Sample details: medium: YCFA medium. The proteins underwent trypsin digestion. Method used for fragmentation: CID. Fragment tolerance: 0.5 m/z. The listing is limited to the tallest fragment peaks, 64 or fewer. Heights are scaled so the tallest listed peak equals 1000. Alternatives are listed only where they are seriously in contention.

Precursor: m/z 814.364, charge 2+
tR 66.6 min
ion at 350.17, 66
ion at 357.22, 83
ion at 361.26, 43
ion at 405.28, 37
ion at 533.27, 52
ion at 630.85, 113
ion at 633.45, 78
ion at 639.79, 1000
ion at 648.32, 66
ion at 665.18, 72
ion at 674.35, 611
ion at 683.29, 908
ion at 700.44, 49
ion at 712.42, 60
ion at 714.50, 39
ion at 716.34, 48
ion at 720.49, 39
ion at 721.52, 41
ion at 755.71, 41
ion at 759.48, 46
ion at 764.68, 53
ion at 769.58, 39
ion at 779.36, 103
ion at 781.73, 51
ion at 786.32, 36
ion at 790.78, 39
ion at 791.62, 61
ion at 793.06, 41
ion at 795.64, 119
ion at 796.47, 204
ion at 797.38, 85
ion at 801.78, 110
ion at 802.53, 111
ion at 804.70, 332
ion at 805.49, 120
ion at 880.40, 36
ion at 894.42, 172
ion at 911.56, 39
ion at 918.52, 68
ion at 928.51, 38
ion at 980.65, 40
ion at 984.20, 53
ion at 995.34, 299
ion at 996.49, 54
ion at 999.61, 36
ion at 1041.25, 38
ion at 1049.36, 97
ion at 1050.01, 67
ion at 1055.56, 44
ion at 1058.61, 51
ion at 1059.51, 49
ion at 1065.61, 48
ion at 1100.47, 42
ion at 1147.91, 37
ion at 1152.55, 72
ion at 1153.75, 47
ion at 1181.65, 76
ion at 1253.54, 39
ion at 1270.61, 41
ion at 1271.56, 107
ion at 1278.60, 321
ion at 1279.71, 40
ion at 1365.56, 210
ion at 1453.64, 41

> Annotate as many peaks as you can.
405.28 is y3 +VMR, 533.27 is y4 +Q, 648.32 is y5 +D, 779.36 is y6 +M, 894.42 is y7 +D, 995.34 is y8 +T, 1181.65 is y9 +W, 1278.60 is y10 +P, 639.79 is y10(2+), 1365.56 is y11 +S, 683.29 is y11(2+), 350.17 is b3 +VYS, 633.45 is b5 +PW, 1453.64 is b12, 630.85 is y10-H2O(2+), 674.35 is y11-H2O(2+), 716.34 is b6-H2O, 996.49 is y8 iso1, 1279.71 is y10 iso1

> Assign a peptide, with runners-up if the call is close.
VYSPWTDMDQVMR
Conf.: 99%

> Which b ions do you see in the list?
b3, b5 and b12.

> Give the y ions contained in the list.
y3, y4, y5, y6, y7, y8, y9, y10 and y11.

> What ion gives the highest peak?
The ion y10(2+) accounts for m/z 639.79: the last 10 residues (PWTDMDQVMR), charge 2+.